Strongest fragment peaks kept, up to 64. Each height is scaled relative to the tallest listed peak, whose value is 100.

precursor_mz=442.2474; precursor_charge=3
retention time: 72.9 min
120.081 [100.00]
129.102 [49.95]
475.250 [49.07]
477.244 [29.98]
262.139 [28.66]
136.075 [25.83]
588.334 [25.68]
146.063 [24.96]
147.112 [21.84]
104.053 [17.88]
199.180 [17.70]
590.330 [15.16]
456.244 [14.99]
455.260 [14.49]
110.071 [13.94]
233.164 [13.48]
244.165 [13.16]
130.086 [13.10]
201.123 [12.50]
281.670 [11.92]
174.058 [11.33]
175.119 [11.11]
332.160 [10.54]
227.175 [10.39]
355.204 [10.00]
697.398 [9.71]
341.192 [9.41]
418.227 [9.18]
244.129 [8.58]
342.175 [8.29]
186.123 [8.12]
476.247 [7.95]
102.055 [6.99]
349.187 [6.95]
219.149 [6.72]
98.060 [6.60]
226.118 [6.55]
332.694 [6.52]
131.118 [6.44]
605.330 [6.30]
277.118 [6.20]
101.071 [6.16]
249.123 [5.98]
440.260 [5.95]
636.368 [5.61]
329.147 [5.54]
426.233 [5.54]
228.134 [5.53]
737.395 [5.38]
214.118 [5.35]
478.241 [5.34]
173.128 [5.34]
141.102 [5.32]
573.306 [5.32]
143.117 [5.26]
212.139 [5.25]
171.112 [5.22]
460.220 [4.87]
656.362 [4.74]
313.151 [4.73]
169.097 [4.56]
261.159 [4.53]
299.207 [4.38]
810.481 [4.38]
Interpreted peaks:
147.112,y1 +K
262.139,y2 +D
418.227,y4 +GV
475.250,y5 +G
588.334,y6 +L
349.187,b2 +(cam)-YK
477.244,b3 +Q
590.330,b4 +I
737.395,b5 +F
129.102,y1-H2O
130.086,y1-NH3
244.129,y2-H2O
332.160,b2-NH3
460.220,b3-NH3
573.306,b4-NH3
143.117,LG-CO internal
171.112,LG internal
214.118,GGV internal
228.134,LGG internal
233.164,IF-CO internal
261.159,IF internal
329.147,GGVD internal
101.071,Imm-Q
120.081,Imm-F
136.075,Imm-Y
Proposed peptide: (cam)-YKQIFLGGVDK
Reliability: about even
Next best: YK(cam)QIFLGGVDK, less likely
Too few site-determining ions to place the modification firmly.

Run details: The sample comes from Mus musculus. Experimental condition: genotype: wild type. Proteins were digested with trypsin. Spectra were acquired by HCD fragmentation; the instrument was Q Exactive Plus.